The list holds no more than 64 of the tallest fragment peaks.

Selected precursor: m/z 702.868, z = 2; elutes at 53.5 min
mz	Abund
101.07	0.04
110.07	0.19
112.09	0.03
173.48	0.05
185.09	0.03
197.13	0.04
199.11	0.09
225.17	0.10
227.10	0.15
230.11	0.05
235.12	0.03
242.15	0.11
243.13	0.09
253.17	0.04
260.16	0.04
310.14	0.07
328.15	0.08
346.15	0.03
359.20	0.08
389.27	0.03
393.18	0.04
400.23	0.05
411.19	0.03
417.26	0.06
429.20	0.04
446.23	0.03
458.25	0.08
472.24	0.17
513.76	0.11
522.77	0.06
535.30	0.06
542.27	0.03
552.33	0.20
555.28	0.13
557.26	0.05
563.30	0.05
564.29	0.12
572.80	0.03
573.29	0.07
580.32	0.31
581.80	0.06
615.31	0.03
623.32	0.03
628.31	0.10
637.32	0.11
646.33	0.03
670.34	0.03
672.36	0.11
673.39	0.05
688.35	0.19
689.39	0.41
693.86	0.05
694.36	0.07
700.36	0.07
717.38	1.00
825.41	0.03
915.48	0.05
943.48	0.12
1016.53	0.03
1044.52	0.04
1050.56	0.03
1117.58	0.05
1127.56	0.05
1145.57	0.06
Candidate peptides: {"RIFYHPETTQL": "99%"}
Cleavages seen: 7 of 10 | Taxon: Homo sapiens | Neutral mass: 1403.721 Da
Interpreted peaks:
m/z 717.38: b5
m/z 689.39: a5
m/z 580.32: b4
m/z 552.33: a4
m/z 688.35: y6
m/z 110.07: H immonium
m/z 472.24: b7^2
m/z 227.10: int. PE
m/z 943.48: b7
m/z 564.29: b9-18^2
m/z 637.32: b10^2
m/z 513.76: b8-18^2
m/z 242.15: y2-18
m/z 628.31: b10-18^2
m/z 243.13: y2-17
m/z 199.11: int. PE-28
m/z 328.15: int. PET
m/z 359.20: b5^2
m/z 310.14: int. PET-18
m/z 700.36: b5-17
m/z 694.36: precursor-17^2
m/z 573.29: b9^2
m/z 417.26: b3
m/z 522.77: b8^2
m/z 1145.57: b9
m/z 693.86: precursor-18^2
m/z 915.48: a7
m/z 230.11: int. TQ
m/z 1127.56: b9-18
m/z 557.26: int. PETTQ
m/z 1117.58: a9
m/z 400.23: b3-17
m/z 563.30: b4-17
m/z 253.17: b2-17
m/z 260.16: y2
m/z 101.07: Q immonium
m/z 1044.52: b8
m/z 429.20: int. PETT
m/z 389.27: a3
m/z 1016.53: a8
m/z 235.12: int. HP
m/z 825.41: y7
m/z 670.34: y6-18
m/z 112.09: R-17 immonium

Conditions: Species sampled: Homo sapiens. The sample: run type: fraction series; strain: SK-N-MC expressing HLA-A*02:01; material: cells; health: Ewing sarcoma; treatment: interferon gamma; dose: 100 IU/mL; time: 24 h; extract: HLA class I peptides (bb7.2 immunoprecipitation); fraction: 9. No protease step here; the peptides were measured undigested. The spectra come from Orbitrap Fusion, and fragmentation was by HCD.